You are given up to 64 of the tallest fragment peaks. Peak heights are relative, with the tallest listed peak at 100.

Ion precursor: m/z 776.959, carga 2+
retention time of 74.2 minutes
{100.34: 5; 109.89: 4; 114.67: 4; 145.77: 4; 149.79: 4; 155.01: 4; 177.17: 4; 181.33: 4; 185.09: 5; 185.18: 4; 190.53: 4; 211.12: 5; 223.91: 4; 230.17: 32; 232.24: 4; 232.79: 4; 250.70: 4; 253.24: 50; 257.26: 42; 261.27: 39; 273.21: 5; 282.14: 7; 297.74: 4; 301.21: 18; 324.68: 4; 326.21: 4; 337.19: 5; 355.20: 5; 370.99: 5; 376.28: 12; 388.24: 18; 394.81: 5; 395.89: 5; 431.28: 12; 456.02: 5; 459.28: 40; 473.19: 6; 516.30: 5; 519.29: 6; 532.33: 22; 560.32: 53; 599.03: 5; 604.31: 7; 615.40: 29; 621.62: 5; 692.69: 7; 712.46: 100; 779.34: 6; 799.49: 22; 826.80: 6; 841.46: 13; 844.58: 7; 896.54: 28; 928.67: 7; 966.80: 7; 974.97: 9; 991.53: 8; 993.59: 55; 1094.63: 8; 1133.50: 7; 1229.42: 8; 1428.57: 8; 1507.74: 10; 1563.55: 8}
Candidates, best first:
#1 (tmt)-ASATPPSPPAAK(tmt), 99%
Mods: a TMT 6/10/11-plex tag on the N-terminus and a TMT 6/10/11-plex tag on K12
Elemental formula: C64[13C]8H119N15[15N]2O20
Theoretical neutral mass: 1551.9026 Da
Explained intensity: 56%
Cleavages seen: 9 of 11
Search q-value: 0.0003
From protein: Histone H2A (MGAL_10B002524, A0A8B6DKU4)
Position in protein: 142-153
Species: Mytilus galloprovincialis
Fragment assignments:
185.09 → int. PS
230.17 → whole tag
273.21 → a1
282.14 → int. PPS
301.21 → b1
337.19 → int. PPAA
376.28 → y1
388.24 → b2
431.28 → a3
459.28 → b3
532.33 → a4
560.32 → b4
615.40 → y4
712.46 → y5
799.49 → y6
841.46 → b7
896.54 → y7
993.59 → y8

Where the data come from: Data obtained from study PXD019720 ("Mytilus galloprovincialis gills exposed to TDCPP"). Species sampled: Mytilus galloprovincialis. Sample conditions: run type: fraction series; material: gills; mixed conditions: control, solvent control (acetone) and TDCPP 10 µg/L at 7 and 28 days; extract: high pH reversed-phase peptide fraction; fraction: fraction 5. The proteins had been digested by trypsin. Spectrometer: LTQ Orbitrap Elite.